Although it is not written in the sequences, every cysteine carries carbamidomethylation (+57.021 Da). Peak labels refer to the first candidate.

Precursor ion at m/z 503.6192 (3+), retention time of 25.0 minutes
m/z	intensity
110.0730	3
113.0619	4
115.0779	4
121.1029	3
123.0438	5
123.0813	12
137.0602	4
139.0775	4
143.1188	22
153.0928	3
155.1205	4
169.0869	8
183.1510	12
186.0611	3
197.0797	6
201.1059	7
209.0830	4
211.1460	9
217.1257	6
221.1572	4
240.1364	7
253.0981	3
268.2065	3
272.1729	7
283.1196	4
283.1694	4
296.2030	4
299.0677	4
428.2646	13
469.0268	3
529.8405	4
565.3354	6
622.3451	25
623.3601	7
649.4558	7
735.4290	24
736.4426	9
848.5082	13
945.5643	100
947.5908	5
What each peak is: 272.1729 is y2 +PR | 428.2646 is y4 +GV | 283.1694 is y5^2 +H | 622.3451 is y6 +G | 735.4290 is y7 +L | 848.5082 is y8 +L | 945.5643 is y9 +P | 240.1364 is b3-98 | 143.1188 is a2 | 183.1510 is int(LP-28) | 211.1460 is int(LP) | 110.0730 is imm H
Call: AVS(+79.97)ILPLLGHGVPR
P(correct): 99%
Chemical formula: C66H114N19O19P
Theoretical neutral mass: 1507.8276 Da
Cleavages seen: 7 of 13
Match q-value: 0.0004
Source protein: WW domain-binding protein 11 (Wbp11, Q923D5)
Protein's organism: Mus musculus
Residues whose order the peaks leave open: A1-L5, G11-V12, P13-R14

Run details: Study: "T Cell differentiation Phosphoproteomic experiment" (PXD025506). Derived from Mus musculus. Sample conditions: strain: D10.G4.1 T cell line; material: CD4+ T cells; time: 10 min; medium: RPMI 1640 with 10% fetal bovine serum and IL-2; extract: Fe-NTA phosphopeptide enrichment of tryptic digest. Digestion was done with trypsin. Source instrument: Q Exactive HF.